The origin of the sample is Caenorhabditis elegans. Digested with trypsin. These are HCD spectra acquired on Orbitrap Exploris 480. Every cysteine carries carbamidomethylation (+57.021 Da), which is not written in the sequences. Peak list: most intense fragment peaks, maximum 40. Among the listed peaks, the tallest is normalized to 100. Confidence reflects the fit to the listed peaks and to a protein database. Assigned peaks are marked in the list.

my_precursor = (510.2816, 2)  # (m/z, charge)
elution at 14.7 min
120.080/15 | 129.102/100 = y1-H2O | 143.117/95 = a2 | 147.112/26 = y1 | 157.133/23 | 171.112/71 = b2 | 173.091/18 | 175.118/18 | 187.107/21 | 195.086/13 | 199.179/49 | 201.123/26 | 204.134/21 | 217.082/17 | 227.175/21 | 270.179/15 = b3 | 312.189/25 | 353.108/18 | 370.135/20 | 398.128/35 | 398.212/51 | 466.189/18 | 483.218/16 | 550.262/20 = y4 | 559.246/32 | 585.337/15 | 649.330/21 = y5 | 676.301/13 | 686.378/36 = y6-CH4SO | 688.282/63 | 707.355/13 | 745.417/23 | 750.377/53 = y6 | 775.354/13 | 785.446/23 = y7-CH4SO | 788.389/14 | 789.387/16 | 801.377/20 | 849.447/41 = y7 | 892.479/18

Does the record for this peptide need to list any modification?
Yes. Reportable: oxidation on M8.

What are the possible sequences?
AVVTVQQM[Oxidation]K
Estimated probability: 0.99

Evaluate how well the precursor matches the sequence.
We calculate m/z 510.2813, so the error is +0.5 ppm.